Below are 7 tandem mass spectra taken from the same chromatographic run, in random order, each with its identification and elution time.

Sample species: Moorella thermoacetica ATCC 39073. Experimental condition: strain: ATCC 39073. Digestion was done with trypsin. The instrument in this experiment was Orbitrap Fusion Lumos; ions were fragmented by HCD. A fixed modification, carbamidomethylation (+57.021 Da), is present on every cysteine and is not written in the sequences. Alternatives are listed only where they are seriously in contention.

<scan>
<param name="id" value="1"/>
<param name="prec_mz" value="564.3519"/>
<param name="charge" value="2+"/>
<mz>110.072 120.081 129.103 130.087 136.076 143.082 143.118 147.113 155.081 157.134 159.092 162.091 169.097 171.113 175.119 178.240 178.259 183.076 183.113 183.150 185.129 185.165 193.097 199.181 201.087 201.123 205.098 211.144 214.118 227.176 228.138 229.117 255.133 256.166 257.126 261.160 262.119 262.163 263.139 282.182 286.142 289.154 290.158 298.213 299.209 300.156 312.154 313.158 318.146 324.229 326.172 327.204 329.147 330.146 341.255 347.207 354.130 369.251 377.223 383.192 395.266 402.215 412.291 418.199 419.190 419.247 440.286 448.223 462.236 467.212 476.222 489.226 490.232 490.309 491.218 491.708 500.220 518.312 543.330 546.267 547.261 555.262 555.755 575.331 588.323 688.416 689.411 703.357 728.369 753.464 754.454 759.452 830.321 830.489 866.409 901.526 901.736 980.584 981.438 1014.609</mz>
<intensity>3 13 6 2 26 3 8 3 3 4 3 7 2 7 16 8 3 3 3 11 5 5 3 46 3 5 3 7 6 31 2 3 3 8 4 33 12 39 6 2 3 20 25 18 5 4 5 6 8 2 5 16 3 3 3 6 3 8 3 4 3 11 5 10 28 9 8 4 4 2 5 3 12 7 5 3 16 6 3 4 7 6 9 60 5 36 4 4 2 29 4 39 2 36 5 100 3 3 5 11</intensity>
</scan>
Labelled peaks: 120.08: imm(F) | 143.08: int AA | 143.12: int LG-CO | 157.13: int LA-CO | 171.11: int LG | 175.12: y1+ | 185.13: int LA | 199.18: a2+ | 214.12: int AAA | 227.18: b2+ | 256.17: int LAA | 298.21: b3+ | 327.20: int LAAA | 341.26: a4+ | 369.25: b4+ | 402.22: y3-NH3+ | 412.29: a5+ | 440.29: b5+ | 518.31: y4+ | 575.33: y5+ | 688.42: y6+ | 759.45: y7+ | 830.49: y8+ | 901.53: y9+ | 1014.61: y10+
Rank 1: ILAAALGVPFR 99%
Eluted at 80.1 min

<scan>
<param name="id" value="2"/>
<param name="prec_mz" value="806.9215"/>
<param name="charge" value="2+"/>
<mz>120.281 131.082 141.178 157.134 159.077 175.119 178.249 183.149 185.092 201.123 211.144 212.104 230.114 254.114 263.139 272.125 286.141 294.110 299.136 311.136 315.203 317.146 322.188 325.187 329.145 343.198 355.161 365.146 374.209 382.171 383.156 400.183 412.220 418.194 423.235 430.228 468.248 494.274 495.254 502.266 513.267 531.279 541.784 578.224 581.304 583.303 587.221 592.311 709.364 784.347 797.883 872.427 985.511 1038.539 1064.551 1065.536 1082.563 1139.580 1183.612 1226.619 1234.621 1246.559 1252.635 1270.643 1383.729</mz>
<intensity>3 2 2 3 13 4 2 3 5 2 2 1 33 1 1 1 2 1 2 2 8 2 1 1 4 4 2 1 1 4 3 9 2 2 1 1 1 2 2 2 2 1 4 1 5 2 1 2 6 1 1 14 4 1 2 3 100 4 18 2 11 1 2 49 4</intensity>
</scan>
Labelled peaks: 131.08: a2+ | 159.08: b2+ | 175.12: y1+ | 183.15: int PI-CO | 201.12: int IS | 211.14: int PI | 212.10: b3-H2O+ | 230.11: b3+ | 286.14: int STP | 315.20: a4+ | 322.19: y2+ | 325.19: b4-H2O+ | 343.20: b4+ | 374.21: int PIY | 412.22: b5-H2O+ | 423.24: y3+ | 430.23: b5+ | 494.27: y4+ | 502.27: int PIYQ | 513.27: b6-H2O+ | 531.28: b6+ | 541.78: y9++ | 581.30: y5+ | 583.30: y10-H2O++ | 592.31: y10++ | 709.36: y6+ | 872.43: y7+ | 985.51: y8+ | 1064.55: y9-H2O+ | 1065.54: y9-NH3+ | 1082.56: y9+ | 1183.61: y10+ | 1252.64: y11-H2O+ | 1270.64: y11+ | 1383.73: y12+
Rank 1: TGAISTPIYQSATFR 99%
Eluted at 63.1 min

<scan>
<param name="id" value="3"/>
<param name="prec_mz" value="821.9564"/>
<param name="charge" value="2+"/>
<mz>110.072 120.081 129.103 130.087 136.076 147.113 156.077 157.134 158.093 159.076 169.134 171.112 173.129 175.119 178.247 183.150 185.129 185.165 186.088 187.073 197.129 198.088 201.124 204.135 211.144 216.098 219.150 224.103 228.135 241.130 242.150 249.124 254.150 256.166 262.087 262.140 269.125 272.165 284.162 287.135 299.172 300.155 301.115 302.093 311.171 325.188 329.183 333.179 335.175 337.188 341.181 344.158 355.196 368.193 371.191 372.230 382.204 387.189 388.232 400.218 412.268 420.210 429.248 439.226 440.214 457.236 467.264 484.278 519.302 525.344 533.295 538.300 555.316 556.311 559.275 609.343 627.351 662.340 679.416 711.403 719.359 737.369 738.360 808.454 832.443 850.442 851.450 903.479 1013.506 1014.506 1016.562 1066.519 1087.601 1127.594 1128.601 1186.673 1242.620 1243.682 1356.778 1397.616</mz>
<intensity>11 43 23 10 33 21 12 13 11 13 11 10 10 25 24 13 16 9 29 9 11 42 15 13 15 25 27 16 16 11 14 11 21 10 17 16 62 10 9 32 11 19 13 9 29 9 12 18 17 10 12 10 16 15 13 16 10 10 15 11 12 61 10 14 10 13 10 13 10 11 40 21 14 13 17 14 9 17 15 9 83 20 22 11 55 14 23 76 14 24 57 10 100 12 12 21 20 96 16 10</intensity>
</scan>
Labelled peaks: 129.10: y1-H2O+ | 130.09: y1-NH3+ | 147.11: y1+ | 157.13: int AL-CO | 159.08: int AS | 171.11: int LG | 173.13: int IS-CO | 185.13: int AL | 187.07: int GE | 198.09: b3-H2O+ | 201.12: int IS | 216.10: b3+ | 228.14: int GVA | 242.15: int ALG | 256.17: int ALA | 262.14: y2+ | 269.13: b4-H2O+ | 287.14: b4+ | 300.16: int LGE | 329.18: int SALG | 333.18: y3+ | 371.19: int ALGE | 382.20: b5-H2O+ | 387.19: int GEIS | 400.22: b5+ | 420.21: y4+ | 429.25: a6+ | 439.23: b6-H2O+ | 457.24: b6+ | 533.30: y5+ | 538.30: b7-H2O+ | 556.31: b7+ | 609.34: b8-H2O+ | 627.35: b8+ | 662.34: y6+ | 719.36: y7+ | 832.44: y8+ | 903.48: y9+ | 1016.56: y10+ | 1087.60: y11+ | 1186.67: y12+ | 1243.68: y13+ | 1356.78: y14+
Rank 1: GASALGVALALGEISADK 99%
Probable co-eluting peptide: NADVDLYISFDNVR (2+), giving 175.12: y1+ | 186.09: b2+ | 301.12: b3+ | 388.23: y3+ | 850.44: y7+ | 1013.51: y8+
Eluted at 104.4 min

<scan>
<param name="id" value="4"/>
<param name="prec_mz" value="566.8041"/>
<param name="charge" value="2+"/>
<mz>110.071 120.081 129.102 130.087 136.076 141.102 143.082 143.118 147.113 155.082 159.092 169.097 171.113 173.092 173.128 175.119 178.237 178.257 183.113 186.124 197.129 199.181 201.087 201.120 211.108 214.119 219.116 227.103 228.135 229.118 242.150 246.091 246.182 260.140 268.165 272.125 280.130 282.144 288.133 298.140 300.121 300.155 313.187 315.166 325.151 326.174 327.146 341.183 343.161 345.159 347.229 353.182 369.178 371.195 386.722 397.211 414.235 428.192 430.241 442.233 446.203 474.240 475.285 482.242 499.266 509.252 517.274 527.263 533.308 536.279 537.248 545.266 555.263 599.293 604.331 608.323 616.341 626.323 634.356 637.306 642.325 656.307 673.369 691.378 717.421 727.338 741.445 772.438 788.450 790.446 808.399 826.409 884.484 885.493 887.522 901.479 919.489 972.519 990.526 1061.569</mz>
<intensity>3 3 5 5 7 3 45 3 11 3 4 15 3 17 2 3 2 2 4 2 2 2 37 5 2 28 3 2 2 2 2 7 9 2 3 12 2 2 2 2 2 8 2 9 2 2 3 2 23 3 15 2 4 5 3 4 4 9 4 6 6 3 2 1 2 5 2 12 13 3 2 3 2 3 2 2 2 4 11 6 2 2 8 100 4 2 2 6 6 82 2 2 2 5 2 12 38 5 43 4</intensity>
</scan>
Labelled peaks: 129.10: y1-H2O+ | 130.09: y1-NH3+ | 143.08: b2+ | 147.11: y1+ | 159.09: imm(W) | 173.09: int AE-CO | 186.12: a3+ | 201.09: int AE | 211.11: int EV-H2O | 214.12: b3+ | 229.12: int EV | 246.18: y2+ | 260.14: int TW-CO | 272.13: int AAE | 282.14: int AEV-H2O | 288.13: int TW | 300.16: int AEV | 315.17: a4+ | 325.15: b4-H2O+ | 327.15: int GTW-H2O | 343.16: b4+ | 345.16: int GTW | 347.23: y3+ | 371.20: int AAEV | 386.72: y7-H2O++ | 414.24: a5+ | 442.23: b5+ | 446.20: int GTWT | 533.31: y4+ | 616.34: y5-H2O+ | 634.36: y5+ | 673.37: y6-H2O+ | 691.38: y6+ | 772.44: y7-H2O+ | 790.45: y7+ | 901.48: y8-H2O+ | 919.49: y8+ | 972.52: y9-H2O+ | 990.53: y9+ | 1061.57: y10+
Rank 1: AAAEVGTWTVK 99%
Eluted at 43.0 min

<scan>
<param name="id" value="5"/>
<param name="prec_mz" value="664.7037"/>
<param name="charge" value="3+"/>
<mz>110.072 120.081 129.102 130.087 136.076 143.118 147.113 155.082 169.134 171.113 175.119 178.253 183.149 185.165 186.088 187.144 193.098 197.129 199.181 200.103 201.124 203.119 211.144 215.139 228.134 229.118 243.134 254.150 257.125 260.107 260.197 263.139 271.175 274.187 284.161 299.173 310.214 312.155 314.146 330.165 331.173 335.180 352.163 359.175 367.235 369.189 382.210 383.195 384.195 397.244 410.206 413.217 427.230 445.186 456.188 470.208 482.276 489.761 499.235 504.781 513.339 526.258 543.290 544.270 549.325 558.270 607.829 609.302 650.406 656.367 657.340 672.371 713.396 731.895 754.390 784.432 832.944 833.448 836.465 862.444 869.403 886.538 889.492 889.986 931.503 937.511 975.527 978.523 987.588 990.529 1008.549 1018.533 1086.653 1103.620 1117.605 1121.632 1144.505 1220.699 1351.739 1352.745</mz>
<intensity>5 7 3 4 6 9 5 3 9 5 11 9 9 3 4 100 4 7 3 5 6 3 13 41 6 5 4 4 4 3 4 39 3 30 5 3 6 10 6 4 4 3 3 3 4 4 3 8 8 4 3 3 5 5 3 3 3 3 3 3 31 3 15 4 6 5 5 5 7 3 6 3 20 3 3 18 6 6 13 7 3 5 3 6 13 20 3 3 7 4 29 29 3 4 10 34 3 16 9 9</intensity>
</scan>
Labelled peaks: 110.07: imm(H) | 129.10: y1-H2O+ | 130.09: y1-NH3+ | 143.12: int LG-CO | 147.11: y1+ | 155.08: int PG | 171.11: int LG | 186.09: int GGA | 187.14: a2+ | 197.13: b2-H2O+ | 200.10: int AQ | 215.14: b2+ | 228.13: int LGG | 254.15: int PGV | 257.13: int GAQ | 260.11: int QM | 260.20: y2+ | 299.17: int LGGA | 310.21: b3-H2O+ | 314.15: int GGAQ | 359.18: int QMV | 367.24: b4-H2O+ | 504.78: y10++ | 513.34: y5+ | 731.90: y14-NH3++ | 754.39: b8-H2O+ | 832.94: y17++ | 833.45: y17++ isotope | 836.47: y8+ | 889.49: y18++ | 889.99: y18++ isotope | 937.51: y9+ | 990.53: y10-H2O+ | 1008.55: y10+ | 1103.62: y11-H2O+ | 1121.63: y11+ | 1220.70: y12+ | 1351.74: y13+ | 1352.75: y13+ isotope
Rank 1: TLLGGAQMVLATGEHPGVLK 99%
Eluted at 81.6 min

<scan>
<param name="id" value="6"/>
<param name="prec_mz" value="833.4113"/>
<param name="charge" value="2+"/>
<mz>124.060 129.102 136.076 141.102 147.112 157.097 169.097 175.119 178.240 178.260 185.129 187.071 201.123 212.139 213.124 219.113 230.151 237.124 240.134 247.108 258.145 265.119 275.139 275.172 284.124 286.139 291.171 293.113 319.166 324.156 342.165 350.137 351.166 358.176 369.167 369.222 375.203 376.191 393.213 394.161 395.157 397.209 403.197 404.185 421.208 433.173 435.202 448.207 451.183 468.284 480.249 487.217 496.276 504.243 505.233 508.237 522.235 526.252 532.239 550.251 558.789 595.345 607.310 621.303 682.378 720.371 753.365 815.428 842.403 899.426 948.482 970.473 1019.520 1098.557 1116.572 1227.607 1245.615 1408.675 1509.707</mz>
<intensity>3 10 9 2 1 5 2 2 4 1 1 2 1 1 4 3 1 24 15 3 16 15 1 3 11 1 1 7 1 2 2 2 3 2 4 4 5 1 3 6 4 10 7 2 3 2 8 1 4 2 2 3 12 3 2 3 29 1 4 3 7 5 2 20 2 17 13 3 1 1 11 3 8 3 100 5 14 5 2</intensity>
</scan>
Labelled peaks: 129.10: a2+ | 136.08: imm(Y) | 141.10: int PA-CO | 147.11: y1+ | 157.10: b2+ | 169.10: int PA | 187.07: int AD | 201.12: y2-NH3+ | 230.15: a3+ | 237.12: int TY-CO | 240.13: b3-H2O+ | 247.11: int TY-H2O | 258.15: b3+ | 265.12: int TY | 275.17: y3+ | 284.12: int PAD | 293.11: int YE | 393.21: a4+ | 394.16: int TYE | 397.21: int PADI | 403.20: b4-H2O+ | 421.21: b4+ | 435.20: y4+ | 496.28: int PADIV | 522.24: y5+ | 532.24: b5-H2O+ | 550.25: b5+ | 558.79: y11++ | 595.35: int PADIVV | 621.30: y6+ | 720.37: y7+ | 948.48: y9+ | 1019.52: y10+ | 1098.56: y11-H2O+ | 1116.57: y11+ | 1227.61: y12-H2O+ | 1245.62: y12+ | 1408.68: y13+
Rank 1: GVTYEPADIVVSCGAK 99%
Eluted at 62.0 min

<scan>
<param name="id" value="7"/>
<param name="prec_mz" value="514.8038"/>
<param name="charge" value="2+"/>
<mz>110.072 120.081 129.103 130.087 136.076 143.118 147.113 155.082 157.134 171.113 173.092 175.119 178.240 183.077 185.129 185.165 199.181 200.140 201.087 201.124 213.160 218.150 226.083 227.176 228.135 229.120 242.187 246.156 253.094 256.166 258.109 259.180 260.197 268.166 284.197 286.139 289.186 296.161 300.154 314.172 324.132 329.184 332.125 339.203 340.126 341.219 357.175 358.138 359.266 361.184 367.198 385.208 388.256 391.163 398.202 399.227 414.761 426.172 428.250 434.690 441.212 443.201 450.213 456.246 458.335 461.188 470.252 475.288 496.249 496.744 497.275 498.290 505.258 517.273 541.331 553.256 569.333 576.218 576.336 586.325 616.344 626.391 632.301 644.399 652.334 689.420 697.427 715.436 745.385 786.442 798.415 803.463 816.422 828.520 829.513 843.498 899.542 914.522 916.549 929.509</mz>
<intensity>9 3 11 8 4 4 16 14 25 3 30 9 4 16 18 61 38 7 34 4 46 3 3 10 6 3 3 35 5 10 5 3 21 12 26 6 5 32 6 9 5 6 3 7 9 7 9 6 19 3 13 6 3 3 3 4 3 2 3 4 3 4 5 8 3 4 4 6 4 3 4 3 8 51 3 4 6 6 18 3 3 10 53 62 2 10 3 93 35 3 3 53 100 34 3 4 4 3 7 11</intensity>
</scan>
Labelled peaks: 129.10: y1-H2O+ | 130.09: y1-NH3+ | 147.11: y1+ | 173.09: a2+ | 183.08: b2-H2O+ | 201.09: b2+ | 242.19: y2-H2O+ | 256.17: int ALA | 258.11: int AEG | 260.20: y2+ | 286.14: int EGV | 296.16: b3-H2O+ | 314.17: b3+ | 357.18: int AEGV | 359.27: y3+ | 367.20: b4-H2O+ | 385.21: b4+ | 414.76: y8++ | 458.34: y4+ | 553.26: b6-H2O+ | 626.39: y6-H2O+ | 644.40: y6+ | 652.33: b7-H2O+ | 697.43: y7-H2O+ | 715.44: y7+ | 828.52: y8+
Rank 1: EALAEGVVLK 99%
Probable co-eluting peptide: VLALDGVDAR (2+), giving 175.12: y1+ | 213.16: b2+ | 246.16: y2+ | 284.20: b3+ | 361.18: y3+ | 517.27: y5+ | 569.33: b6+ | 632.30: y6+ | 745.39: y7+ | 816.42: y8+ | 929.51: y9+
Eluted at 45.5 min